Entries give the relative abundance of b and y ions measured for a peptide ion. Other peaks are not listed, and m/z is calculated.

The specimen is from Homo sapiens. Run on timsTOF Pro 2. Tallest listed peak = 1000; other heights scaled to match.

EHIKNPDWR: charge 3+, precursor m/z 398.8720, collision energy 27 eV
267.109(664) = b2
361.198(628) = y2
380.193(511) = b3
476.225(482) = y3
573.278(1000) = y4
687.321(416) = y5

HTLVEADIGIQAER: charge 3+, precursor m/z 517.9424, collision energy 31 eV
252.132(274) = y4(2+)
352.198(196) = b3
375.199(217) = y3
451.266(234) = b4
503.257(403) = y4
525.285(166) = b10(2+)
580.309(381) = b5
616.341(86) = y5
651.346(227) = b6
673.363(1000) = y6
689.354(122) = b13(2+)
766.373(376) = b7
786.447(129) = y7
879.457(120) = b8
901.474(86) = y8
936.479(166) = b9
972.511(32) = y9

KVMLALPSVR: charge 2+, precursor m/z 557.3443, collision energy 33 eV
228.171(564) = b2
359.211(275) = b3
458.272(504) = y4
472.295(289) = b4
571.356(844) = y5
642.393(321) = y6
656.416(220) = b6
755.477(573) = y7
886.518(1000) = y8
985.586(784) = y9

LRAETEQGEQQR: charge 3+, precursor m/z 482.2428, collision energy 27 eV
350.685(713) = b6(2+)
373.183(1000) = y6(2+)
431.236(956) = y3
470.272(448) = b4
560.279(574) = y4
571.320(537) = b5
617.300(691) = y5
700.362(669) = b6
745.359(427) = y6
874.401(500) = y7

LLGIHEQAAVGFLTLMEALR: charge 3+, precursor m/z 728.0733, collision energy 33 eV
310.165(615) = y5(2+)
359.240(476) = y3
431.743(481) = b8(2+)
473.773(567) = y8(2+)
488.283(578) = y4
516.795(642) = b10(2+)
534.340(460) = b5
545.306(636) = b11(2+)
618.840(508) = b12(2+)
619.323(465) = y5
660.871(685) = y12(2+)
675.382(535) = b13(2+)
725.906(417) = b14(2+)
732.407(300) = y6
760.419(422) = y14(2+)
782.448(1000) = b15(2+)
833.455(481) = y7
862.478(385) = b8
893.469(578) = y16(2+)
933.515(455) = b9
946.539(578) = y8
1004.550(187) = b19(2+)
1032.584(257) = b10
1089.605(203) = b11
1093.607(658) = y9
1150.629(262) = y10
1236.674(203) = b12
1349.758(283) = b13
1391.771(48) = y13
1450.805(193) = b14

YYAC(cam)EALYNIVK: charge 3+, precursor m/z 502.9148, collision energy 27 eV
359.265(579) = y3
398.171(842) = b3
473.308(526) = y4
590.805(827) = y10(2+)
672.337(1000) = y11(2+)
871.365(428) = b7
1180.603(331) = y10

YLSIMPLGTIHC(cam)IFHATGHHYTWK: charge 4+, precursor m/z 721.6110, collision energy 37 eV
277.155(352) = b2
333.192(324) = y2
364.187(352) = b3
367.685(356) = y5(2+)
434.240(162) = y3
464.725(241) = y7(2+)
597.303(366) = y4
619.297(519) = y10(2+)
734.362(352) = y5
750.391(273) = b13(2+)
829.388(380) = y13(2+)
892.455(398) = b15(2+)
897.918(472) = y14(2+)
928.442(338) = y7
954.460(611) = y15(2+)
1004.984(458) = y16(2+)
1029.490(273) = y8
1033.494(384) = y17(2+)
1090.036(1000) = y18(2+)
1100.527(324) = y9
1138.563(333) = y19(2+)
1204.083(273) = y20(2+)
1237.586(343) = y10
1260.625(384) = y21(2+)
1304.141(435) = y22(2+)
1657.769(491) = y13

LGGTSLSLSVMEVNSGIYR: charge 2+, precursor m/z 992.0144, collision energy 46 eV
329.182(668) = b4
338.182(477) = y2
416.214(291) = b5
529.298(465) = b6
595.320(430) = y5
616.330(523) = b7
709.363(395) = y6
729.414(366) = b8
808.431(355) = y7
816.446(1000) = b9
915.515(610) = b10
937.474(657) = y8
1068.514(721) = y9
1167.583(436) = y10
1175.598(174) = b12
1254.615(622) = y11
1367.699(209) = y12
1388.709(302) = b14
1454.731(384) = y13

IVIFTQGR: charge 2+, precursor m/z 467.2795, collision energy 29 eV
213.160(210) = b2
326.244(128) = b3
360.199(50) = y3
461.247(424) = y4
473.312(150) = b4
608.315(620) = y5
721.399(1000) = y6
820.468(376) = y7